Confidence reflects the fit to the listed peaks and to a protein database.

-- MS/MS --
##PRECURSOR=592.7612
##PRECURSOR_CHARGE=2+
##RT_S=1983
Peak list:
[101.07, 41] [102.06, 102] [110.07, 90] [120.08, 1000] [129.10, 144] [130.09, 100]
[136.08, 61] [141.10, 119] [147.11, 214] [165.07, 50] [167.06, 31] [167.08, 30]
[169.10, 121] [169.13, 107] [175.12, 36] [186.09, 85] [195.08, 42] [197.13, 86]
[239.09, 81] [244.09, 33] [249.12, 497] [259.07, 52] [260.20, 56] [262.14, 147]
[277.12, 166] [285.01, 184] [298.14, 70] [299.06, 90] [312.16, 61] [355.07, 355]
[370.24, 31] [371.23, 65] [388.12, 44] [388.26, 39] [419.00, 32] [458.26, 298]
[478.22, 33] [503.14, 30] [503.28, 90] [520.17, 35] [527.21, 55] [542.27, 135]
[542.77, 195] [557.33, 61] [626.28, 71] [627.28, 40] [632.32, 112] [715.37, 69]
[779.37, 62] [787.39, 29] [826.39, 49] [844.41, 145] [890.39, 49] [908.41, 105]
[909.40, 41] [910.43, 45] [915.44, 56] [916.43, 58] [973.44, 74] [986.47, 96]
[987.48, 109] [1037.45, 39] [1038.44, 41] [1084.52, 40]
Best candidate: FEEM(ox)EDQLK, 99%
Modified residues: oxidation on M4 | Elemental formula: C50H77N11O20S | Calculated monoisotopic mass: 1183.5067 Da | Bonds covered: 8 of 8 | Organism: Drosophila melanogaster | Measured neutral mass: 1183.508 Da
Assigned peaks: {"imm(Q)": 101.07, "imm(E)": 102.06, "imm(F)": 120.08, "y1-H2O": 129.10, "y1-NH3": 130.09, "y1": 147.11, "a2": 249.12, "y2": 260.20, "b2": 277.12, "y3-H2O": 370.24, "y3-NH3": 371.23, "y3": 388.26, "y4": 503.28, "internal M(ox)EDQ": 520.17, "y5": 632.32, "y6-CH4SO": 715.37, "y6": 779.37, "y7-CH4SO": 844.41, "y7-H2O": 890.39, "y7": 908.41, "y8-CH4SO": 973.44, "y8": 1037.45, "y8 isotope": 1038.44}

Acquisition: The sample originates from Drosophila melanogaster. For digestion, trypsin was used. Fragmentation was carried out by HCD, with Q Exactive as the instrument.